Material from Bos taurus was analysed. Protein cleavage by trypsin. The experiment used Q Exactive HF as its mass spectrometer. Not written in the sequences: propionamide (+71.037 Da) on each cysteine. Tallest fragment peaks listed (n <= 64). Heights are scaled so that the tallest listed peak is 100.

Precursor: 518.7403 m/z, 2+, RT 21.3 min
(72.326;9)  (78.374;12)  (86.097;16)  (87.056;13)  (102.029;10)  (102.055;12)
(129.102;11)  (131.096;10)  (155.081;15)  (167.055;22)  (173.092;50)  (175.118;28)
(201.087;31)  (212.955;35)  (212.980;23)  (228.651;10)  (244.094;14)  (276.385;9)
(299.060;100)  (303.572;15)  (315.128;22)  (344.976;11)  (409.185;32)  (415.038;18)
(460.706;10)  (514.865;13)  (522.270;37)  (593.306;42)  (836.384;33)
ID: AENEALAM[Dioxidation]R 90%
Chemical formula: C40H69N13O17S | Bond coverage: 6 of 8 | From protein: B-cell receptor-associated protein (BCAP31, Q5E9F1) | Protein positions: 204-212 | Organism: Bos taurus | Precursor neutral mass: 1035.466 Da | Residues whose order the peaks leave open: A1-E2, A7-M8
Fragment assignments: 173.092 a2; 593.306 y5; 522.270 y4; 836.384 y7; 409.185 y3; 201.087 b2; 175.118 y1; 315.128 b3; 86.097 L/I immonium; 244.094 int EN; 87.056 N immonium; 102.055 E immonium